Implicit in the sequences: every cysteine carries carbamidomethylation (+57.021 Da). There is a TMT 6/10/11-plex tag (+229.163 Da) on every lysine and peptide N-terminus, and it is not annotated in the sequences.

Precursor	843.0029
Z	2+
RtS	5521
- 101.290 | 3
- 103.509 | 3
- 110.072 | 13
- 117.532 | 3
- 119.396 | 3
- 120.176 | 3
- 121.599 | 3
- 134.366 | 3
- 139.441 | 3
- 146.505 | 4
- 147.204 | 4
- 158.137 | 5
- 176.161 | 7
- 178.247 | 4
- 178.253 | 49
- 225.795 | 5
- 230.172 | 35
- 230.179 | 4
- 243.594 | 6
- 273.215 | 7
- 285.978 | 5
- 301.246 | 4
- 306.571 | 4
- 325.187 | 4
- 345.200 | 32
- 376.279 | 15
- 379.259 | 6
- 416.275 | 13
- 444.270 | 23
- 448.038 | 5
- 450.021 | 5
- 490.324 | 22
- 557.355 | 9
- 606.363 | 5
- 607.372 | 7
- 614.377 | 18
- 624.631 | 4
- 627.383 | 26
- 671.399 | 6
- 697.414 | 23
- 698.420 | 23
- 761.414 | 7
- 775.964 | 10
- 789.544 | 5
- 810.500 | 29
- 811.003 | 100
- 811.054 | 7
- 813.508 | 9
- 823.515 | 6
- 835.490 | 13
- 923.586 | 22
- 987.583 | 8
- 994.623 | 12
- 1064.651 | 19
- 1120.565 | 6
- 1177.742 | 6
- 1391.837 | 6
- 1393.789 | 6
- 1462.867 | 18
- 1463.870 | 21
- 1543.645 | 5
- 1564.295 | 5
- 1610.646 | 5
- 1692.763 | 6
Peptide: DVLGM(+15.99)LIAHNK 99%
Modified residues: oxidation on M5 | Theoretical neutral mass: 1683.9748 Da | Mass error: +9.8 ppm | Bonds covered: 9 of 10 | Protein match: 60 kDa chaperonin (Dhaf_0735, B8FW13) | Location: 247-257 | Order taken from the database: none
Ions assigned:
376.279: y(1)+
490.324: y(2)+
627.383: y(3)+
698.420: y(4)+
345.200: b(1)+
444.270: b(2)+
557.355: b(3)+
614.377: b(4)+
761.414: b(5)+
987.583: b(7)+
1064.651: y(8)-CH4SO+
1177.742: y(9)-CH4SO+
697.414: b(5)-CH4SO+
810.500: b(6)-CH4SO+
923.586: b(7)-CH4SO+
994.623: b(8)-CH4SO+
416.275: a(2)+
811.003: prec-CH4SO++
110.072: immonium H
230.172: whole tag

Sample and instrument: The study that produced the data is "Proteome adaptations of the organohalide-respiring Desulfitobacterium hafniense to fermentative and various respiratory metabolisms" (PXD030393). The sample was prepared from Desulfitobacterium hafniense DCB-2. Sample conditions: strain: DCB-2; material: cells; extract: OFF-Gel peptide fraction; fraction: 09. Protein cleavage by trypsin. The fragmentation method was HCD, and the measurements were made on Orbitrap Fusion Lumos.